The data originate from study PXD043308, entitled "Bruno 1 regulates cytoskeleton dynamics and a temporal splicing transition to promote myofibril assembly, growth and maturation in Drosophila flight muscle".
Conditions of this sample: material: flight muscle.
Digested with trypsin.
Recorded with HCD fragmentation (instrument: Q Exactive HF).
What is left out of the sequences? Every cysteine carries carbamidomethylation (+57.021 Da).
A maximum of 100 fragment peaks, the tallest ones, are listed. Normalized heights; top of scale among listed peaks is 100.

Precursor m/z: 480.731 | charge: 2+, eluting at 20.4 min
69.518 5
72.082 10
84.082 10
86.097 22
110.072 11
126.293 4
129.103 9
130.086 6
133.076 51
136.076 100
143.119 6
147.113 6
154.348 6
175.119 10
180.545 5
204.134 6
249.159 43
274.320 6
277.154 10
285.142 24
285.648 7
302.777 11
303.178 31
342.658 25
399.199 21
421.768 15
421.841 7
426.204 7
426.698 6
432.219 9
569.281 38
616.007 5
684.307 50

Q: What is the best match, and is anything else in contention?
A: YLDHEQR
Est. probability: 0.99

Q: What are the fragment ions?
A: y1 at 175.119; y2 at 303.178; y3 at 432.219; y4 at 569.281; y4^2 at 285.142; y5 at 684.307; y5^2 at 342.658; y6^2 at 399.199; b2 at 277.154; a2 at 249.159; Imm-L/I at 86.097; Imm-H at 110.072; Imm-Y at 136.076

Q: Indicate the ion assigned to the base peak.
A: You are looking at Imm-Y at m/z 136.076, which corresponds to the immonium ion of tyrosine.

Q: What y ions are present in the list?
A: y1, y2, y3, y4, y5 and y6.

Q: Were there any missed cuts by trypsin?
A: No, none.